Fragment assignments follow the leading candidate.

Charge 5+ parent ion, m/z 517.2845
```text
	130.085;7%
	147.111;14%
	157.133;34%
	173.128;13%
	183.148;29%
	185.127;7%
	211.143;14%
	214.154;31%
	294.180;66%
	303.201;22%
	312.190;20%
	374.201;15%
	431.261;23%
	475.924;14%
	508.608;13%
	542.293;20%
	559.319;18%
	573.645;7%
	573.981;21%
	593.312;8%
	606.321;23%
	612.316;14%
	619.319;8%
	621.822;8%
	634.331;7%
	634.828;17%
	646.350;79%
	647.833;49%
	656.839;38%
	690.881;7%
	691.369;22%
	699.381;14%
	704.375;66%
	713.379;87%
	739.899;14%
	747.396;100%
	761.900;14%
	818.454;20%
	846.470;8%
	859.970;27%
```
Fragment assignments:
ion	m/z
y1-NH3	130.085
y1	147.111
a2	157.133
int(LP-CO)	183.148
b2	185.127
int(LP)	211.143
a3	214.154
int(TLP-H2O)	294.180
y3	303.201
int(TLP)	312.190
y7^2	374.201
y4	431.261
b13^3	475.924
y5-NH3	542.293
y5	559.319
b11^2	606.321
y6	646.350
b12-H2O^2	647.833
b12^2	656.839
b13-H2O^2	704.375
b13^2	713.379
y7	747.396
b14^2	761.900
b15^2	818.454
y8	846.470
b16-H2O^2	859.970
Interpretation: ALGTH(cam)VIHSTHTLPLTVTSQQGVK, 30%; ALGTHVIHSTH(cam)TLPLTVTSQQGVK, 20%; ALGTHVIH(cam)STHTLPLTVTSQQGVK, 20%

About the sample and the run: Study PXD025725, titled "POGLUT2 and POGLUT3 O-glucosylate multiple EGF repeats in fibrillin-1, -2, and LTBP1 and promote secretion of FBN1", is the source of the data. Species sampled: Homo sapiens. Sample details: strain: HEK293T; material: recombinant protein purified from conditioned medium; genotype: wild type; protein: LTBP1. Digestion protease: trypsin. Instrument: Q Exactive, HCD.